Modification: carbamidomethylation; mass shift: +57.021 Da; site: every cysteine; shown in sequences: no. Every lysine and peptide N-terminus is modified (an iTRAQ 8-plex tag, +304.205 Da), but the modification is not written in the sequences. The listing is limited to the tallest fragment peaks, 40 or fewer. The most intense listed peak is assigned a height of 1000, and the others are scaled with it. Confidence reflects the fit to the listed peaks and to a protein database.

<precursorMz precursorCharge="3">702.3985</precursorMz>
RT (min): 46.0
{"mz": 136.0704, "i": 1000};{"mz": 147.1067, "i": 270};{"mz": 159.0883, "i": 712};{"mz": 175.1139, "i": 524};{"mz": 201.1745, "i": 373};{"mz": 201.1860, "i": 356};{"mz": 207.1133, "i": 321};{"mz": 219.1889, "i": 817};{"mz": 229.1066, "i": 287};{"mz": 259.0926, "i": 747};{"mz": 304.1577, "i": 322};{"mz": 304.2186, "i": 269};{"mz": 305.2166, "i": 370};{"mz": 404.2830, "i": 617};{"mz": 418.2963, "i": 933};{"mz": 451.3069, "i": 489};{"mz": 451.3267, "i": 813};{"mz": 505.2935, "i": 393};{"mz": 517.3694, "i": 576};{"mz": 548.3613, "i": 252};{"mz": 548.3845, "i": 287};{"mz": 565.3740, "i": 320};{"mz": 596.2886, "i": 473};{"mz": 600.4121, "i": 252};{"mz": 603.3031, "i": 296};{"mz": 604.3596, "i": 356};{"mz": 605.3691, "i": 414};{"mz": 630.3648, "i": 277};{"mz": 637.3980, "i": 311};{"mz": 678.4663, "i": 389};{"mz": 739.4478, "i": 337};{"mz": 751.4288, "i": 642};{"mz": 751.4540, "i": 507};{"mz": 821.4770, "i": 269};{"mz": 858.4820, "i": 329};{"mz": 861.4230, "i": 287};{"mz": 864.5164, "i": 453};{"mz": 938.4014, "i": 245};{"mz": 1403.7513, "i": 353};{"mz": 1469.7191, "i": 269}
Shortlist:
- EAVFLAFDSPSWK [99%]
Mods: only the fixed ones
Monoisotopic mass: 2104.1455 Da
Precursor error: +13.4 ppm
Intensity explained: 18%
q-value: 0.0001
Neutral mass: 2104.174 Da
Assigned peaks:
{"mz": 136.0704, "i": 1000} ?;{"mz": 147.1067, "i": 270} ?;{"mz": 159.0883, "i": 712} ?;{"mz": 175.1139, "i": 524} ?;{"mz": 201.1745, "i": 373} ?;{"mz": 201.1860, "i": 356} ?;{"mz": 207.1133, "i": 321} ?;{"mz": 219.1889, "i": 817} ?;{"mz": 229.1066, "i": 287} ?;{"mz": 259.0926, "i": 747} ?;{"mz": 304.1577, "i": 322} ?;{"mz": 304.2186, "i": 269} ?;{"mz": 305.2166, "i": 370} ?;{"mz": 404.2830, "i": 617} ?;{"mz": 418.2963, "i": 933} ?;{"mz": 451.3069, "i": 489} ?;{"mz": 451.3267, "i": 813} y1;{"mz": 505.2935, "i": 393} b2;{"mz": 517.3694, "i": 576} ?;{"mz": 548.3613, "i": 252} ?;{"mz": 548.3845, "i": 287} ?;{"mz": 565.3740, "i": 320} ?;{"mz": 596.2886, "i": 473} ?;{"mz": 600.4121, "i": 252} ?;{"mz": 603.3031, "i": 296} ?;{"mz": 604.3596, "i": 356} b3;{"mz": 605.3691, "i": 414} ?;{"mz": 630.3648, "i": 277} ?;{"mz": 637.3980, "i": 311} y2;{"mz": 678.4663, "i": 389} ?;{"mz": 739.4478, "i": 337} ?;{"mz": 751.4288, "i": 642} b4;{"mz": 751.4540, "i": 507} ?;{"mz": 821.4770, "i": 269} y4;{"mz": 858.4820, "i": 329} ?;{"mz": 861.4230, "i": 287} ?;{"mz": 864.5164, "i": 453} b5;{"mz": 938.4014, "i": 245} ?;{"mz": 1403.7513, "i": 353} ?;{"mz": 1469.7191, "i": 269} ?

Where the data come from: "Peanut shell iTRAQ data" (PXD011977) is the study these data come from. The sample was obtained from Arachis hypogaea. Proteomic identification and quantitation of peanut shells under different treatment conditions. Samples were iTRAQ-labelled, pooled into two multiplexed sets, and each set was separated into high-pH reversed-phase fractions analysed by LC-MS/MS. Sample details: run type: fraction series; material: shell; extract: high-pH reversed-phase peptide fraction; itraq channels: mixed treatment conditions. Protease used: trypsin. Instrument used: TripleTOF 5600.